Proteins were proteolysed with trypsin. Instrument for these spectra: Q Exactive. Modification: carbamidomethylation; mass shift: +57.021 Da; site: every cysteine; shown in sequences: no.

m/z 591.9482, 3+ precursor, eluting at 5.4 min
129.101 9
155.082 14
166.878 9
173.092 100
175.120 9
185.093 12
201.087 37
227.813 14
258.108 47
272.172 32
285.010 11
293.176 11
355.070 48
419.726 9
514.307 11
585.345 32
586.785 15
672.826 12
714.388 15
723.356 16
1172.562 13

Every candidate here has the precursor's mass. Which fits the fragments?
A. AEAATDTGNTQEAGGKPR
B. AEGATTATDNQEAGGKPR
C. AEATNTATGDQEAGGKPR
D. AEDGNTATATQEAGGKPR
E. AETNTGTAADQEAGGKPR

The answer is B.

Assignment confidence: 99%
Fragment assignments:
* 173.092 = a2
* 175.120 = y1
* 201.087 = b2
* 258.108 = b3
* 272.172 = y2
* 293.176 = y6 2+
* 514.307 = y5
* 585.345 = y6
* 586.785 = y11 2+
* 672.826 = y13 2+
* 714.388 = y7
* 723.356 = y14 2+
* 1172.562 = y11